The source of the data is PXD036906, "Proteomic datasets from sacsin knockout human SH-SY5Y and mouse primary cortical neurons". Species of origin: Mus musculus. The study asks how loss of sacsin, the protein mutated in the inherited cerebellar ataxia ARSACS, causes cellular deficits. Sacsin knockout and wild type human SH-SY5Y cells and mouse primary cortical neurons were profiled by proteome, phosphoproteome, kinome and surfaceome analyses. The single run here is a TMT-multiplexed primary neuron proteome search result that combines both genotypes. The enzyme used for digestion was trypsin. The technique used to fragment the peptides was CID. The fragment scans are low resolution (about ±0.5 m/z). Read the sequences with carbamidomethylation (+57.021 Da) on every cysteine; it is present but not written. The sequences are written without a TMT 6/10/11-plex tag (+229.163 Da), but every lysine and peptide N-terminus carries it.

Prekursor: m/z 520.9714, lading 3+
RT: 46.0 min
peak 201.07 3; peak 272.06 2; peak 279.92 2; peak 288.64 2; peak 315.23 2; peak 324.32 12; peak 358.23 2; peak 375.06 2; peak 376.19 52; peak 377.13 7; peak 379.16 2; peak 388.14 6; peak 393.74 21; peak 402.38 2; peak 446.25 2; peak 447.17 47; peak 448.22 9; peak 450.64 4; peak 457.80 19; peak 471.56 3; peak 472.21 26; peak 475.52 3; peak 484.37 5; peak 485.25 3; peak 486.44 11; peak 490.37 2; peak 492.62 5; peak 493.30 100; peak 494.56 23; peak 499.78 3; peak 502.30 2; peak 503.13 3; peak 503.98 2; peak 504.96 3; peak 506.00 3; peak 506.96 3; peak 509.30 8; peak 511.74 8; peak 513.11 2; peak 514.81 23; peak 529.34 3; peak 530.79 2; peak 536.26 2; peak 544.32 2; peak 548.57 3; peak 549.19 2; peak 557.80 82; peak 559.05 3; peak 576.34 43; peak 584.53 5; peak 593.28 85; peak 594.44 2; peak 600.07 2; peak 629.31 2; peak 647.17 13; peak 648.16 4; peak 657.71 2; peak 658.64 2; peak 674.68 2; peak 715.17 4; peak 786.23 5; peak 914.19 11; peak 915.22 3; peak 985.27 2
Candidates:
1. LSVADAQAEAK [almost certain]
Theoretical neutral mass: 1559.8925 Da
Bond coverage: 7 of 10
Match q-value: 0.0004
Protein's organism: Mus musculus
Residues whose order the peaks leave open: L1-V3, A4-D5
Ions assigned: y1 376.19 | y2 447.17 | y3 576.34 | y3^2 288.64 | y4 647.17 | y4^2 324.32 | y5^2 388.14 | b3 529.34 | b5 715.17 | b6 786.23 | b6^2 393.74 | b7 914.19 | b7^2 457.80 | b8 985.27 | b8^2 493.30 | b9^2 557.80 | b10^2 593.28 | y7-18^2 472.21 | p-18^3 514.81 | y1 M+1 377.13 | y2 M+1 448.22 | y4 M+1 648.16 | b7 M+1 915.22